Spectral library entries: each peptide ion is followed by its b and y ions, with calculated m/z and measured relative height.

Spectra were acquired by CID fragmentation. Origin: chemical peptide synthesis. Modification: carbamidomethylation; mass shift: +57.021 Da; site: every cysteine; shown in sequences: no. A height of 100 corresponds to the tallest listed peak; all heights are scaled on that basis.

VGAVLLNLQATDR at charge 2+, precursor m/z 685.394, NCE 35
228.134 = 12 (b3)
290.146 = 10 (y2)
327.203 = 13 (b4)
391.194 = 22 (y3)
409.212 = 1 (y7^2)
440.287 = 28 (b5)
462.231 = 65 (y4)
465.754 = 2 (y8^2)
522.296 = 3 (y9^2)
553.371 = 38 (b6)
571.830 = 11 (y10^2)
590.289 = 62 (y5)
607.349 = 5 (y11^2)
635.859 = 2 (y12^2)
667.414 = 17 (b7)
703.373 = 38 (y6)
780.498 = 14 (b8)
817.416 = 100 (y7)
908.556 = 25 (b9)
930.500 = 88 (y8)
979.594 = 13 (b10)
1043.584 = 58 (y9)
1080.641 = 6 (b11)
1142.653 = 4 (y10)
1195.668 = 4 (b12)

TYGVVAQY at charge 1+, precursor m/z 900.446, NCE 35
265.118 = 2 (b2)
310.140 = 9 (y2)
322.140 = 7 (b3)
381.177 = 8 (y3)
421.208 = 17 (b4)
480.245 = 21 (y4)
520.277 = 49 (b5)
579.314 = 6 (y5)
591.314 = 40 (b6)
636.335 = 22 (y6)
719.372 = 100 (b7)
799.398 = 1 (y7)

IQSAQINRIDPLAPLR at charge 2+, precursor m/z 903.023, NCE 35
385.256 = 2 (y3)
666.430 = 99 (y6)
781.457 = 2 (y7)
782.452 = 2 (y14^2)
894.541 = 11 (y8)
1139.617 = 100 (b10)
1420.791 = 3 (b13)
1630.927 = 1 (b15)

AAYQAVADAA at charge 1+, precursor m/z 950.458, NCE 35
434.203 = 1 (b4)
505.241 = 6 (b5)
517.262 = 2 (y6)
604.309 = 19 (b6)
645.320 = 2 (y7)
675.346 = 18 (b7)
790.373 = 31 (b8)
808.384 = 2 (y8)
861.410 = 100 (b9)

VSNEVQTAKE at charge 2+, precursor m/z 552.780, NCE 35
187.108 = 9 (b2)
276.155 = 54 (y2)
301.151 = 18 (b3)
347.193 = 34 (y3)
430.193 = 39 (b4)
448.240 = 100 (y4)
459.730 = 52 (y8^2)
479.254 = 37 (b9^2)
503.246 = 22 (y9^2)
529.262 = 58 (b5)
576.299 = 76 (y5)
657.320 = 63 (b6)
675.367 = 100 (y6)
758.368 = 13 (b7)
804.410 = 48 (y7)
829.405 = 87 (b8)
918.453 = 97 (y8)
957.500 = 48 (b9)
1005.485 = 45 (y9)

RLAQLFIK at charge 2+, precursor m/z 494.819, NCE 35
147.113 = 9 (y1)
235.148 = 2 (b4^2)
260.197 = 21 (y2)
260.678 = 4 (y4^2)
270.192 = 3 (b2)
291.690 = 4 (b5^2)
324.708 = 1 (y5^2)
341.230 = 3 (b3)
365.224 = 7 (b6^2)
407.265 = 12 (y3)
416.768 = 2 (y7^2)
421.766 = 4 (b7^2)
469.288 = 17 (b4)
520.349 = 6 (y4)
582.372 = 52 (b5)
648.408 = 3 (y5)
719.445 = 4 (y6)
729.441 = 100 (b6)
832.529 = 13 (y7)
842.525 = 76 (b7)

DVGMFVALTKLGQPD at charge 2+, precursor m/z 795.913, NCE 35
231.098 = 15 (y2)
359.156 = 3 (y3)
416.178 = 3 (y4)
436.248 = 1 (y8^2)
521.301 = 3 (y10^2)
529.262 = 12 (y5)
531.786 = 3 (b10^2)
550.233 = 7 (b5)
588.328 = 1 (b11^2)
594.835 = 3 (y11^2)
616.839 = 4 (b12^2)
649.301 = 12 (b6)
657.357 = 35 (y6)
660.355 = 14 (y12^2)
680.868 = 15 (b13^2)
688.866 = 3 (y13^2)
720.339 = 22 (b7)
729.395 = 34 (b14^2)
738.400 = 15 (y14^2)
758.404 = 43 (y7)
833.423 = 12 (b8)
871.488 = 14 (y8)
934.470 = 27 (b9)
942.525 = 20 (y9)
1041.594 = 5 (y10)
1062.565 = 14 (b10)
1175.649 = 14 (b11)
1188.662 = 4 (y11)
1232.671 = 8 (b12)
1360.729 = 100 (b13)

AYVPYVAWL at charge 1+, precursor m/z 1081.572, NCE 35
431.229 = 12 (b4)
488.287 = 2 (y4)
594.292 = 9 (b5)
693.361 = 30 (b6)
748.403 = 81 (y6)
764.398 = 41 (b7)
847.471 = 11 (y7)
950.477 = 100 (b8)

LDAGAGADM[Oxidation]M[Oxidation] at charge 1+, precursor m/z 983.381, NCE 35
313.089 = 8 (y2)
428.214 = 33 (b5)
485.235 = 3 (b6)
499.153 = 13 (y4)
556.273 = 66 (b7)
627.211 = 40 (y6)
671.299 = 48 (b8)
684.233 = 64 (y7)
755.270 = 100 (y8)
818.335 = 47 (b9)
870.297 = 6 (y9)

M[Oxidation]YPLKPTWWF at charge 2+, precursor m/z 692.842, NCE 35
311.106 = 22 (b2)
352.166 = 21 (y2)
408.159 = 3 (b3)
517.262 = 6 (b8^2)
521.243 = 15 (b4)
538.245 = 9 (y3)
610.302 = 100 (b9^2)
619.324 = 3 (y9^2)
649.338 = 14 (b5)
736.345 = 20 (y5)
847.438 = 7 (b7)
864.440 = 8 (y6)
977.524 = 1 (y7)
1033.518 = 64 (b8)
1074.577 = 61 (y8)
1219.597 = 5 (b9)

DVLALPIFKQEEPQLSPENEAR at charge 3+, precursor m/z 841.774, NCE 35
328.187 = 5 (b3)
358.172 = 1 (y6^2)
399.224 = 13 (b4)
401.688 = 1 (y7^2)
512.308 = 18 (b5)
563.337 = 1 (b10^2)
570.786 = 37 (y10^2)
627.858 = 1 (b11^2)
635.307 = 3 (y11^2)
692.380 = 5 (b12^2)
715.337 = 31 (y6)
722.445 = 1 (b7)
740.906 = 1 (b13^2)
802.369 = 28 (y7)
804.935 = 7 (b14^2)
827.905 = 2 (y14^2)
861.477 = 16 (b15^2)
869.513 = 2 (b8)
901.439 = 3 (y15^2)
904.993 = 18 (b16^2)
915.453 = 8 (y8)
997.608 = 8 (b9)
1006.508 = 100 (y17^2)
1043.512 = 2 (y9)
1063.050 = 12 (y18^2)
1098.568 = 12 (y19^2)
1139.584 = 2 (b20^2)
1140.564 = 9 (y10)
1155.110 = 2 (y20^2)
1254.709 = 3 (b11)
1383.752 = 17 (b12)

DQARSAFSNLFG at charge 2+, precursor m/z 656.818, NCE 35
223.108 = 11 (y2)
315.130 = 2 (b3)
336.192 = 2 (y3)
450.235 = 1 (y4)
471.231 = 2 (b4)
489.225 = 3 (b9^2)
537.267 = 21 (y5)
545.767 = 50 (b10^2)
599.304 = 6 (y11^2)
619.302 = 100 (b11^2)
629.300 = 13 (b6)
684.335 = 7 (y6)
776.369 = 13 (b7)
842.404 = 2 (y8)
863.401 = 5 (b8)
977.444 = 8 (b9)
1069.542 = 2 (y10)
1090.528 = 39 (b10)

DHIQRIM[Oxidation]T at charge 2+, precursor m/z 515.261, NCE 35
253.093 = 93 (b2)
267.101 = 11 (y2)
325.672 = 2 (b5^2)
366.177 = 54 (b3)
380.185 = 8 (y3)
382.214 = 7 (b6^2)
455.732 = 100 (b7^2)
457.747 = 67 (y7^2)
494.236 = 13 (b4)
536.286 = 23 (y4)
650.337 = 13 (b5)
664.345 = 84 (y5)
763.421 = 25 (b6)
777.429 = 85 (y6)